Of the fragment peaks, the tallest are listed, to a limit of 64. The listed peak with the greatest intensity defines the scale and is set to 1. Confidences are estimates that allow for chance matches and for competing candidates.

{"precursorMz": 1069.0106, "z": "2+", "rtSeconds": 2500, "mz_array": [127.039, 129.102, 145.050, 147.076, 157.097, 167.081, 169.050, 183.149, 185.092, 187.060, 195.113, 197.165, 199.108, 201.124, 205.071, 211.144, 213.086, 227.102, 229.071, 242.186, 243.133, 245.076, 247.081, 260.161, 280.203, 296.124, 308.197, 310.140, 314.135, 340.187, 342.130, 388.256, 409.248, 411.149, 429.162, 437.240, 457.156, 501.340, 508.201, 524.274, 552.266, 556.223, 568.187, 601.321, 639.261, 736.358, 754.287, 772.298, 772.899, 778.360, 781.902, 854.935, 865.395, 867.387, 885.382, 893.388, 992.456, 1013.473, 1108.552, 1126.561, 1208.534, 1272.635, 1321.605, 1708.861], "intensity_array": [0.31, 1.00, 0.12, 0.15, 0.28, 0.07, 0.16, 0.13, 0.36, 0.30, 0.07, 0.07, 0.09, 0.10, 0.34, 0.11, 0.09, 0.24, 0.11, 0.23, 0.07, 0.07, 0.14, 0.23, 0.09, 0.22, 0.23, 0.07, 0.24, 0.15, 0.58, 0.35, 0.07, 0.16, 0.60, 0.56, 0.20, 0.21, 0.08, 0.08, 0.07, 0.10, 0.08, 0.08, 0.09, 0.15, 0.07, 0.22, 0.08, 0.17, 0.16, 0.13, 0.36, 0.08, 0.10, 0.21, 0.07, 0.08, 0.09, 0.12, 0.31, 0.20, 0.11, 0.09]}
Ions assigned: y1+ +Q at 147.076; y2+ +L at 260.161; y3+ +K at 388.256; y4+ +L at 501.340; y11+ at 1272.635; y15+ at 1708.861; y15++ at 854.935; b2+ +SP at 185.092; b3+ +E at 314.135; b4+ +D at 429.162; b7+ +PPI at 736.358; b8+ +E at 865.395; y2-NH3+ at 243.133; b2-H2O+ at 167.081; b3-H2O+ at 296.124; b4-H2O+ at 411.149; b5-H2O+ at 508.201; a2+ at 157.097; int. PPI at 308.197; int. DPP at 310.140; int. PIE at 340.187; int. PED at 342.130; int. PPIE at 437.240; int. PEDD at 457.156; int. PEDDV at 556.223
What it could be:
1. SPEDPPIEPEDDVTDLKLQ, 99%
Molecular formula: C92H145N21O37 | Theoretical neutral mass: 2136.0110 Da | Mass error: -2.0 ppm | Explained intensity: 49% | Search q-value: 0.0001 | Specificity: one end was not made by the enzyme | Order not fixed by the main ion series: S1-P2, P5-I7, P9-D15

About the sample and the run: Recorded for this sample: organism: Alternaria alternata; material: resting conidia. Protease: trypsin. Instrument used: Q Exactive.